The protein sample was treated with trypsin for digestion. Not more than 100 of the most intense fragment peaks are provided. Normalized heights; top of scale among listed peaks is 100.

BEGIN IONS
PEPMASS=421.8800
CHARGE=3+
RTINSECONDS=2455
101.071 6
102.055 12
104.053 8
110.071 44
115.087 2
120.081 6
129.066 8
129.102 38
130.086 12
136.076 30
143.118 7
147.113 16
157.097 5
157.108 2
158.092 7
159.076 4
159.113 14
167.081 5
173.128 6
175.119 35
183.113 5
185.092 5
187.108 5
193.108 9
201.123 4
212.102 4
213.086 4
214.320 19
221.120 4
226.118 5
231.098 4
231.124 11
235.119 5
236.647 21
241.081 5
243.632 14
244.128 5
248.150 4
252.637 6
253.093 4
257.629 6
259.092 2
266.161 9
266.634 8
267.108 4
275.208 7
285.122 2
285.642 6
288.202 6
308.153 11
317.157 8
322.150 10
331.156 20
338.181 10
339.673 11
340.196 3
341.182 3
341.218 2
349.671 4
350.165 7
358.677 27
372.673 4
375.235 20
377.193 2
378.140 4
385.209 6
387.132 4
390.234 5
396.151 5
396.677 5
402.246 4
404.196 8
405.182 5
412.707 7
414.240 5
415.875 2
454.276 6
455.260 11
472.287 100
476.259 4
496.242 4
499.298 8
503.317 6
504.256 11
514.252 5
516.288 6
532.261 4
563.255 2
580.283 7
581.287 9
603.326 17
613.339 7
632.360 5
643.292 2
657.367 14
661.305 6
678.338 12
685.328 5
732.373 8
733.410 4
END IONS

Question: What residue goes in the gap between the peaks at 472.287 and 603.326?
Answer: A gap of 131.039 fits methionine (M), residue mass 131.040.

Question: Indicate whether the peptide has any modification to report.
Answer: No modification to report.

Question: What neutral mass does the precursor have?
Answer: Evaluating 3 × (m/z − 1.00728) gives 1262.618 Da.

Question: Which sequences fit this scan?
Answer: HKHEEMPSLR, probability 0.99

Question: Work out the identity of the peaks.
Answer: 175.119 (y1), 288.202 (y2), 375.235 (y3), 472.287 (y4), 236.647 (y4++), 603.326 (y5), 732.373 (y6), 266.161 (b2), 532.261 (b4), 266.634 (b4++), 661.305 (b5), 331.156 (b5++), 396.677 (b6++), 157.108 (y1-H2O), 158.092 (y1-NH3), 454.276 (y4-H2O), 455.260 (y4-NH3), 248.150 (b2-H2O), 385.209 (b3-H2O), 193.108 (b3-H2O++), 514.252 (b4-H2O), 257.629 (b4-H2O++), 643.292 (b5-H2O), 322.150 (b5-H2O++), 415.875 (precursor-H2O+++), 157.097 (int(PS-CO)), 167.081 (int(PS-H2O)), 173.128 (int(SL-CO)), 183.113 (int(SL-H2O)), 185.092 (int(PS)), 201.123 (int(SL)), 231.098 (int(EE-CO)), 241.081 (int(EE-H2O)), 259.092 (int(EE)), 267.108 (int(HE)), 378.140 (int(HEE-H2O)), 396.151 (int(HEE)), 102.055 (immonium E), 104.053 (immonium M), 110.071 (immonium H)